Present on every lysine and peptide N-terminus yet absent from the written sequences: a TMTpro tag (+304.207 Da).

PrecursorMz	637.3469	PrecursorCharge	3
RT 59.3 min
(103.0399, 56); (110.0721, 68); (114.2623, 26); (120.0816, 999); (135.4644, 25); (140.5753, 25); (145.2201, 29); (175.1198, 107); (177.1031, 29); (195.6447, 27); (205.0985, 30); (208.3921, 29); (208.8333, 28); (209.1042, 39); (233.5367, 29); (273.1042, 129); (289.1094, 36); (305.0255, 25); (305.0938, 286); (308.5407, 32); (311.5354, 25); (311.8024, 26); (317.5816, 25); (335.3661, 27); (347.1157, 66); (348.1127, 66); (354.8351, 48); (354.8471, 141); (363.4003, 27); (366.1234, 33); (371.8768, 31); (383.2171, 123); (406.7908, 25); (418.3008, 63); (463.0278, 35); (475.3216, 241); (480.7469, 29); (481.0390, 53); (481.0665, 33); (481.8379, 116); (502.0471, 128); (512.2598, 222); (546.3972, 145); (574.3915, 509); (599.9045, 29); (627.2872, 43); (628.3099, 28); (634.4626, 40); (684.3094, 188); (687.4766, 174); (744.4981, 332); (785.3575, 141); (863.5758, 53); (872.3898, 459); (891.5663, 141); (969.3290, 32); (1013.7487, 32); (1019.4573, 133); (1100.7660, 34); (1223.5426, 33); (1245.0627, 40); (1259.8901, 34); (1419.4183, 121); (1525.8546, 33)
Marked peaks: 110.0721: imm. H, 120.0816: imm. F, 175.1198: y1, 177.1031: int GF-28, 205.0985: int GF, 209.1042: int HA, 383.2171: y3, 418.3008: b1, 475.3216: b2, 512.2598: y4, 546.3972: a3, 574.3915: b3, 627.2872: y5, 684.3094: y6, 687.4766: b4, 744.4981: b5, 785.3575: y7, 863.5758: a6, 872.3898: y8, 891.5663: b6, 1019.4573: y9, 1223.5426: y11
Top candidate: LGVLGFFSTGDEHAR, 0.99
PTMs: only the fixed ones | Elemental formula: C80[13C]7H133N21[15N]2O25 | Error: +8.9 ppm | Matched intensity: 67% | Backbone bonds with an ion: 13 of 14 | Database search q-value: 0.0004 | Protein: Carboxylic ester hydrolase (Ces2g, E9PV38) | Protein's organism: Mus musculus

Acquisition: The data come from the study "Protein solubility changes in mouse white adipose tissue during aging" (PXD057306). Taxonomy: Mus musculus. The study examines how protein solubility (the insoluble proteome) changes in mouse white adipose tissue with aging. Soluble and insoluble tissue fractions were labeled with 18-plex TMT, pooled into one mix, and analyzed as a series of basic pH reverse phase fractions. The sample: run type: fraction series; material: white adipose tissue; fraction: basic pH reverse phase fraction 12. Protease for the digest: trypsin. MS2 spectra: HCD, acquired on Q Exactive HF.